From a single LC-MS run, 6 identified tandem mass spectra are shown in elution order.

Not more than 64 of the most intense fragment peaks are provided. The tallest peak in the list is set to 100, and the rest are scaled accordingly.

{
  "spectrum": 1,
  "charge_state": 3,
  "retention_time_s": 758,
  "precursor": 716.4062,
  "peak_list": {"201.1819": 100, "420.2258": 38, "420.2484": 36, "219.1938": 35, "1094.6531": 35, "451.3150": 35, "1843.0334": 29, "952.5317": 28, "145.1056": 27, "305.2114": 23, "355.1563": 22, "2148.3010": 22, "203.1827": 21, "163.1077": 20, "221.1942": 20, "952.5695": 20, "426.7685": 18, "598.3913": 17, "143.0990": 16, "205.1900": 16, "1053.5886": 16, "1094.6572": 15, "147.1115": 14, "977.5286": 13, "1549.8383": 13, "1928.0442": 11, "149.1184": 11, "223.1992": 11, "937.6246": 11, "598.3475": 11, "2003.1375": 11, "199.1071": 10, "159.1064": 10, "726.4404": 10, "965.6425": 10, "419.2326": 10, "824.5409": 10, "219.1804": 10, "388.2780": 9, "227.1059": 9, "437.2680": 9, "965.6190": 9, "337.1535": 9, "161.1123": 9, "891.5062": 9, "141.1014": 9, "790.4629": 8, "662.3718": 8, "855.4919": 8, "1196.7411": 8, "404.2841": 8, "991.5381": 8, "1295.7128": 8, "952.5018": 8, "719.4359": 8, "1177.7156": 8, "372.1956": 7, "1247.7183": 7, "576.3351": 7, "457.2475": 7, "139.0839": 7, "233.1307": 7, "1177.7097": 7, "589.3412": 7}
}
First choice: [iTRAQ8plex]-DK[iTRAQ8plex]IETPEQFK[iTRAQ8plex]
How sure: firm, 99%
Fragment annotation: tag ion at 305.2114, PEQ internal at 355.1563, y4-H2O^2 at 419.2326, b2^2 at 426.7685, y1 at 451.3150, b5-H2O^2 at 589.3412, b5^2 at 598.3475, y2 at 598.3913, y3 at 726.4404, a2 at 824.5409, y4 at 855.4919, a3 at 937.6246, y5 at 952.5317, b3 at 965.6190, y6 at 1053.5886, b4 at 1094.6572, b5-H2O at 1177.7097, y8 at 1295.7128, b8 at 1549.8383

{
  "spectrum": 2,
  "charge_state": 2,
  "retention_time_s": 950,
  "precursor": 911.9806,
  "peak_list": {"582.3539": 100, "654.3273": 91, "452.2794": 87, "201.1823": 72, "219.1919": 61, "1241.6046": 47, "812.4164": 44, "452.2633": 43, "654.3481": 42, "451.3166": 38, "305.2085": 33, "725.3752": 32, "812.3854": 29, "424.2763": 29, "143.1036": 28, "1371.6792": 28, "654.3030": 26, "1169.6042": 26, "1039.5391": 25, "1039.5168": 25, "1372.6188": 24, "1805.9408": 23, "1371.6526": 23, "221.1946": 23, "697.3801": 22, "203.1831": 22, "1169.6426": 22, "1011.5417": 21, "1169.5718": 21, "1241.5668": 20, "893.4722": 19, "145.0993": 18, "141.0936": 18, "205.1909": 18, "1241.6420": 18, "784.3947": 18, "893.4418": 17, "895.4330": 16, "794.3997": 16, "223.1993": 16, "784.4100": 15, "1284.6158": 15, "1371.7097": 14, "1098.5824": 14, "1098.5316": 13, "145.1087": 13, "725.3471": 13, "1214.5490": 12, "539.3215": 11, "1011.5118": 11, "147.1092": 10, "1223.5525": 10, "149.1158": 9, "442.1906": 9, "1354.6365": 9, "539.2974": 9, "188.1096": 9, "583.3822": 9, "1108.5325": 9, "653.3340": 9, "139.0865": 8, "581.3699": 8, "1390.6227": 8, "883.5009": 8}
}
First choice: [iTRAQ8plex]-FSDASVQSDMK[iTRAQ8plex]
How sure: firm, 99%
Fragment annotation: y1 at 451.3166, b1 at 452.2794, b2 at 539.3215, y2 at 582.3539, b3 at 654.3481, y3 at 697.3801, b4 at 725.3752, y4 at 784.4100, b5-H2O at 794.3997, b5 at 812.4164, b6-H2O at 893.4722, y5-NH3 at 895.4330, y6 at 1011.5417, b7 at 1039.5391, y7 at 1098.5824, y8 at 1169.6042, b9 at 1241.6046, y9 at 1284.6158, b10-H2O at 1354.6365, y10 at 1371.6792, b10 at 1372.6188

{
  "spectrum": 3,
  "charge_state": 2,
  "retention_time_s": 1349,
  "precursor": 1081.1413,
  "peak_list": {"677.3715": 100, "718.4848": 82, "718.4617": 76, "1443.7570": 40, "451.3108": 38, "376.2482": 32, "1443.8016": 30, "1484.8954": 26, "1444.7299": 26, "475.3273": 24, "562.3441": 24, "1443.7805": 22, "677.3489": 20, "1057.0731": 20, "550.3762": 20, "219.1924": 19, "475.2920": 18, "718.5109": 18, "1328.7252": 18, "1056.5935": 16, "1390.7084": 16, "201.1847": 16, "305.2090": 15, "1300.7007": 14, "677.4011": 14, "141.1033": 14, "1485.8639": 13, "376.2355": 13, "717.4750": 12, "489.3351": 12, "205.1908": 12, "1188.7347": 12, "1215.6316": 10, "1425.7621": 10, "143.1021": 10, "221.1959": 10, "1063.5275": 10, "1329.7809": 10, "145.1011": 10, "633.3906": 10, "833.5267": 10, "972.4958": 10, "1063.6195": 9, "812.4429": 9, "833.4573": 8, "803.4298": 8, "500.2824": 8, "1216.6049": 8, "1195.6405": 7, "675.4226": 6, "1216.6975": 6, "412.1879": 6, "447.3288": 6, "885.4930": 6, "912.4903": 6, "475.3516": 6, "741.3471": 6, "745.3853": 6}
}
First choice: [iTRAQ8plex]-AVSDPQAELIDPAVK[iTRAQ8plex]
How sure: firm, 99%
Fragment annotation: tag ion at 305.2090, b1 at 376.2482, a2 at 447.3288, y1 at 451.3108, b2 at 475.3273, y2 at 550.3762, b3 at 562.3441, b4 at 677.3715, y4 at 718.4848, y8 at 1188.7347, b9 at 1215.6316, b10 at 1328.7252, b11-H2O at 1425.7621, b11 at 1443.7570

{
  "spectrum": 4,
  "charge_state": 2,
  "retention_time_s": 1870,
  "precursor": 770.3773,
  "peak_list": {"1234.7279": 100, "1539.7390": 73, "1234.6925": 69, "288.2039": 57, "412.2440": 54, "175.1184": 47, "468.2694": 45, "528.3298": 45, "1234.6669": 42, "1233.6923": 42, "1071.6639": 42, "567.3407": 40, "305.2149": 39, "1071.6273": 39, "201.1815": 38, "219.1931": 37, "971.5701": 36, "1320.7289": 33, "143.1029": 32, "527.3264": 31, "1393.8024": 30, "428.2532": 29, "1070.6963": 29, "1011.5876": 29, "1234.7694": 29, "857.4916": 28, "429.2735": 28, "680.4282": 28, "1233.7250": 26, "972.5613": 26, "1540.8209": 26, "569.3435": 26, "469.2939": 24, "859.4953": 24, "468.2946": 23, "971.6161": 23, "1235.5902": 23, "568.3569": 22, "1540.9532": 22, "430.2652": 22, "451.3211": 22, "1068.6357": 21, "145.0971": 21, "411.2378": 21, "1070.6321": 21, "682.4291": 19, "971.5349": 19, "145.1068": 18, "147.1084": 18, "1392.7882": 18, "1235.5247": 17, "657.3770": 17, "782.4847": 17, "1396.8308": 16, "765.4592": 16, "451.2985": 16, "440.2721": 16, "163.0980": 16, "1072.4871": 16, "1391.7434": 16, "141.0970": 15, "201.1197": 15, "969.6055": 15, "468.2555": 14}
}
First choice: [iTRAQ8plex]-YTYFEEDLR
How sure: good, 90%
Fragment annotation: y1 at 175.1184, y2 at 288.2039, tag ion at 305.2149, b1 at 468.2694, y8 at 1072.4871

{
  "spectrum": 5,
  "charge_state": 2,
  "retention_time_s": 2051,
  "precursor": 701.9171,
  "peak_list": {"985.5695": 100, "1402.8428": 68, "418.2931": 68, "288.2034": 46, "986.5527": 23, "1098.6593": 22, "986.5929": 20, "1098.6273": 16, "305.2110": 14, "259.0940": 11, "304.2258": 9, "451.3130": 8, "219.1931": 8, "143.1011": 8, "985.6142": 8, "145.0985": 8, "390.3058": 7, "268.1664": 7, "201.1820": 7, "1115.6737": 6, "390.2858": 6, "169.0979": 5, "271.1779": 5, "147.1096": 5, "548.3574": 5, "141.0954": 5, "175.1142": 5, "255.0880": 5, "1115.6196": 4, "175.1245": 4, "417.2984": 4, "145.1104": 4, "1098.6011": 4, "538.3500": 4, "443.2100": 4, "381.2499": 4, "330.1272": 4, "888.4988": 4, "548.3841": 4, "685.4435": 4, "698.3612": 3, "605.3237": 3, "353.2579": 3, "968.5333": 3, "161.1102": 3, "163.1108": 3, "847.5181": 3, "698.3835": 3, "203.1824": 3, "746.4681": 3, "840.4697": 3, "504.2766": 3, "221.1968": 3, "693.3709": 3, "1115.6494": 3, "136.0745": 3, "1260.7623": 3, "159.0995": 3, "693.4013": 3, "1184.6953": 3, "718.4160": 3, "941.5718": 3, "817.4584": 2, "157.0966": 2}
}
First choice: [iTRAQ8plex]-LPAVITTDLR
How sure: firm, 99%
Fragment annotation: PA internal at 169.0979, PAV internal at 268.1664, y2-NH3 at 271.1779, y2 at 288.2034, tag ion at 305.2110, PAVI internal at 381.2499, a1 at 390.3058, b1 at 418.2931, y4 at 504.2766, y5 at 605.3237, b4 at 685.4435, y6 at 718.4160, y8 at 888.4988, y9-NH3 at 968.5333, y9 at 985.5695, b8 at 1115.6494

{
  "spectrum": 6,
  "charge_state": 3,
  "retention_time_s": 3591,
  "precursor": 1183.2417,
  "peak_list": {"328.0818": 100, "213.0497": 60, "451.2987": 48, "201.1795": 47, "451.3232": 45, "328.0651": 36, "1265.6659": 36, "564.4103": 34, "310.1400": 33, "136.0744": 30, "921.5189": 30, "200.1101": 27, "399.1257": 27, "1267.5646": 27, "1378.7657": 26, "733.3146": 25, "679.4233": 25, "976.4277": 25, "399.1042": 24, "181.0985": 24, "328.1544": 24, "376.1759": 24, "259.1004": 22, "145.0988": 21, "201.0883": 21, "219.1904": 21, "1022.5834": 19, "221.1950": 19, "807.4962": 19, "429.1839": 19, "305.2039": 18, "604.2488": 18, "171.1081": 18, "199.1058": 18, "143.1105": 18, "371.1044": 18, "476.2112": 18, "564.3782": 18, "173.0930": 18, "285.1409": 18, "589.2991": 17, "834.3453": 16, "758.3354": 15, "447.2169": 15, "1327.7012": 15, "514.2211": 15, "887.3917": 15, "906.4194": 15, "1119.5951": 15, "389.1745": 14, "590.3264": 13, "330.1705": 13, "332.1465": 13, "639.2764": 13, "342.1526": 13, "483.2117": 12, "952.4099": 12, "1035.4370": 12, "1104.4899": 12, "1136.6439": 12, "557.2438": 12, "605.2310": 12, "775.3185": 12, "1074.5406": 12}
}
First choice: [iTRAQ8plex]-DAEPTEFEESVGQALFDLENTNQDLK[iTRAQ8plex]
How sure: good, 90%
Fragment annotation: y1 at 451.3232, y2 at 564.4103, y3 at 679.4233, y4 at 807.4962, y5 at 921.5189, y6 at 1022.5834, y7-NH3 at 1119.5951, y7 at 1136.6439, y8 at 1265.6659, y9 at 1378.7657

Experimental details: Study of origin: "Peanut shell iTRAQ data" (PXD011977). Species: Arachis hypogaea. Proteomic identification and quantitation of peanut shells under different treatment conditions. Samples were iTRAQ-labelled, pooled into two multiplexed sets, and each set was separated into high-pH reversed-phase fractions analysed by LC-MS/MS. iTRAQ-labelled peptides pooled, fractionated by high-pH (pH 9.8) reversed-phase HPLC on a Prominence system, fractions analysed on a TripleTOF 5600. Sample conditions: run type: fraction series; material: shell; extract: high-pH reversed-phase peptide fraction; itraq channels: mixed treatment conditions. Digestion was done with trypsin. Tandem mass spectra were obtained on TripleTOF 5600.